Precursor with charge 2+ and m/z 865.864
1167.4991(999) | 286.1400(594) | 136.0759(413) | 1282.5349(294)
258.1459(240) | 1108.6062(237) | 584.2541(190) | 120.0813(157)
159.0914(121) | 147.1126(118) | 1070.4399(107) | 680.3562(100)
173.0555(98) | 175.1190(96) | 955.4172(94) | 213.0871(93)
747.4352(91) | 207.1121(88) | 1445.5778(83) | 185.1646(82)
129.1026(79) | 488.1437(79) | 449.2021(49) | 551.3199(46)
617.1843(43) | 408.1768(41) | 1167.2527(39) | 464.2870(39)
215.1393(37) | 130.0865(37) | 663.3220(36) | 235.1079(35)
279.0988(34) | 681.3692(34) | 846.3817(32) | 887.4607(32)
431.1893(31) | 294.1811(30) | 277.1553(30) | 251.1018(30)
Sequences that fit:
1. DGLYDPDC(cam)DESGLFK 99%
Modifications: carbamidomethylation on C8
Monoisotopic mass: 1729.7141 Da
Share of listed intensity explained: 80%
Bonds covered: 11 of 14
Protein match: Epithelial cell adhesion molecule (EPCAM, P16422)
Location: 92-106
Taxon: Homo sapiens
Peak annotations:
1167.4991(999) (y10) | 286.1400(594) (b3) | 136.0759(413) (immonium Y) | 1282.5349(294) (y11)
258.1459(240) (a3) | 1108.6062(237) (unassigned) | 584.2541(190) (y10^2+) | 120.0813(157) (immonium F)
159.0914(121) (unassigned) | 147.1126(118) (y1) | 1070.4399(107) (y9) | 680.3562(100) (y6)
173.0555(98) (b2) | 175.1190(96) (unassigned) | 955.4172(94) (y8) | 213.0871(93) (int(DP))
747.4352(91) (unassigned) | 207.1121(88) (unassigned) | 1445.5778(83) (y12) | 185.1646(82) (unassigned)
129.1026(79) (y1-H2O) | 488.1437(79) (int(DPDC(cam))) | 449.2021(49) (b4) | 551.3199(46) (y5)
617.1843(43) (int(PDC(cam)DE)) | 408.1768(41) (unassigned) | 1167.2527(39) (unassigned) | 464.2870(39) (y4)
215.1393(37) (unassigned) | 130.0865(37) (y1-NH3) | 663.3220(36) (unassigned) | 235.1079(35) (unassigned)
279.0988(34) (int(YD)) | 681.3692(34) (unassigned) | 846.3817(32) (unassigned) | 887.4607(32) (unassigned)
431.1893(31) (b4-H2O) | 294.1811(30) (y2) | 277.1553(30) (y2-NH3) | 251.1018(30) (int(YD-CO))

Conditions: The origin of the sample is Homo sapiens. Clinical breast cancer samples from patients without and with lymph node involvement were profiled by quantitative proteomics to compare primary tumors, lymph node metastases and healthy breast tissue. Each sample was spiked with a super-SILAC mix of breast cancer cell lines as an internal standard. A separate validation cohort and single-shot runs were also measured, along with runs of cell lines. Precursors were fragmented using HCD.